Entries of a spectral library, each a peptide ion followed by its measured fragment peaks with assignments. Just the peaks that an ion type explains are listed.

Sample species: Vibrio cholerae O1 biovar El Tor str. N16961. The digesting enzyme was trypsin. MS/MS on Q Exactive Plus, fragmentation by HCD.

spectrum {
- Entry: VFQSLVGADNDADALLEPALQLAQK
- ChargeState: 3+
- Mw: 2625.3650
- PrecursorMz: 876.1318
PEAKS
m/z 101.071 h 9 label immonium Q
m/z 120.080 h 18 label immonium F
m/z 129.102 h 9 label y1-H2O+
m/z 147.112 h 8 label y1+
m/z 169.097 h 10 label int. PA
m/z 201.122 h 8 label int. SL
m/z 276.134 h 8 label int. FQ
m/z 282.180 h 11 label int. PAL
m/z 346.208 h 9 label y3+
m/z 375.201 h 10 label b3+
m/z 410.239 h 16 label int. PALQ
m/z 434.764 h 19 label y8++
m/z 459.290 h 13 label y4+
m/z 523.324 h 8 label int. PALQL
m/z 557.309 h 9 label b5-H2O+
m/z 575.317 h 14 label b5+
m/z 587.350 h 9 label y5+
m/z 594.361 h 9 label int. PALQLA
m/z 674.386 h 18 label b6+
m/z 771.472 h 7 label y7+
m/z 868.522 h 100 label y8+
m/z 979.563 h 8 label y9-H2O+
m/z 997.564 h 31 label y9+
m/z 1110.650 h 24 label y10+
m/z 1403.632 h 7 label b14+
}
Confidence in the match: 99%

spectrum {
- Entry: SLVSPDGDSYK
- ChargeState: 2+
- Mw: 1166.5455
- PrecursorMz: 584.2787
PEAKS
m/z 129.102 h 7 label y1-H2O+
m/z 136.075 h 6 label immonium Y
m/z 147.112 h 6 label y1+
m/z 159.112 h 5 label int. VS-CO
m/z 173.128 h 100 label a2+
m/z 187.107 h 12 label int. VS
m/z 201.122 h 69 label b2+
m/z 300.190 h 12 label b3+
m/z 310.175 h 3 label y2+
m/z 385.133 h 8 label int. PDGD
m/z 387.222 h 4 label b4+
m/z 391.169 h 18 label y7++
m/z 397.206 h 12 label y3+
m/z 434.685 h 3 label y8++
m/z 472.165 h 7 label int. PDGDS
m/z 569.253 h 23 label y5+
m/z 684.280 h 12 label y6+
m/z 763.319 h 5 label y7-H2O+
m/z 781.330 h 63 label y7+
m/z 850.348 h 5 label y8-H2O+
m/z 868.364 h 70 label y8+
m/z 949.420 h 4 label y9-H2O+
m/z 967.432 h 38 label y9+
}
Confidence in the match: 99%

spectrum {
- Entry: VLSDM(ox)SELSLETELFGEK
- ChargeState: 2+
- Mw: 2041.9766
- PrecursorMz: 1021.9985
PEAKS
m/z 120.080 h 40 label immonium F
m/z 129.100 h 13 label y1-H2O+
m/z 147.112 h 13 label y1+
m/z 185.164 h 63 label a2+
m/z 213.159 h 44 label b2+
m/z 333.175 h 46 label y3+
m/z 350.100 h 19 label int. SDM(ox)
m/z 480.244 h 25 label y4+
m/z 593.325 h 23 label y5+
m/z 823.413 h 23 label y7+
m/z 952.458 h 48 label y8+
m/z 1065.529 h 49 label y9+
m/z 1152.560 h 100 label y10+
m/z 1265.642 h 64 label y11+
m/z 1481.723 h 21 label y13+
m/z 1482.727 h 26 label y13+ isotope
}
Confidence in the match: 99%